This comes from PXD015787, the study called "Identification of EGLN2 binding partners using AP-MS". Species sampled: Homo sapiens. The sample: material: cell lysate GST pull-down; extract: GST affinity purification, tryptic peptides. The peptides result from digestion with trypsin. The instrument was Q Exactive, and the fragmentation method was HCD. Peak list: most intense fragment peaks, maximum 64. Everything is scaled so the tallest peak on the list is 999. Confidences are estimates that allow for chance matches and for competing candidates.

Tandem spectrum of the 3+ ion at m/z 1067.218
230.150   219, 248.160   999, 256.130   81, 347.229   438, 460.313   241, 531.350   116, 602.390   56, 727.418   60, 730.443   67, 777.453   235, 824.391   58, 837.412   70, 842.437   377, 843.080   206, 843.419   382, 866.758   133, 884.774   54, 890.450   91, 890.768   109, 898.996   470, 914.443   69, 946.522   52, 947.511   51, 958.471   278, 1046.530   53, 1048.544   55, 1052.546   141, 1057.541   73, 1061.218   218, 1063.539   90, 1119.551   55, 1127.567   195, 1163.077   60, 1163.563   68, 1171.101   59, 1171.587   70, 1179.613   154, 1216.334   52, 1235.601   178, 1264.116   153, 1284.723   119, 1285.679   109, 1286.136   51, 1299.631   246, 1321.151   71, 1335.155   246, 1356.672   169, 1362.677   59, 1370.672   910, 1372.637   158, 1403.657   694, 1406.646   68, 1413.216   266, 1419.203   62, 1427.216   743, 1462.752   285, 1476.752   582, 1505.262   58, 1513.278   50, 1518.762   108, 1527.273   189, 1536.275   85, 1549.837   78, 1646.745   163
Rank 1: TTASPLRDGFGGQDGGELRPLQSEGAAALVTK
ID confidence: confident
PTMs: none
Matched intensity: 73%
Protein's organism: Homo sapiens
Cleavage: one end was not made by the enzyme
What each peak is: 248.16 (y2); 347.23 (y3); 460.31 (y4); 531.35 (y5); 602.39 (y6); 730.44 (y8); 946.52 (y10); 1284.72 (y13); 777.45 (y15++); 899.00 (y18++); 1179.61 (y24++); 727.42 (b7); 842.44 (b8); 1046.53 (b10); 1403.66 (b14); 1646.75 (b17); 958.47 (b19++); 1063.54 (b21++); 1127.57 (b22++); 1235.60 (b24++); 1264.12 (b25++); 1299.63 (b26++); 1335.16 (b27++); 1370.67 (b28++); 1427.22 (b29++); 1476.75 (b30++); 1527.27 (b31++); 230.15 (y2-H2O); 1057.54 (y11-NH3); 947.51 (y19-H2O++); 256.13 (b3-H2O); 1518.76 (b31-NH3++); 1061.22 (precursor-H2O+++)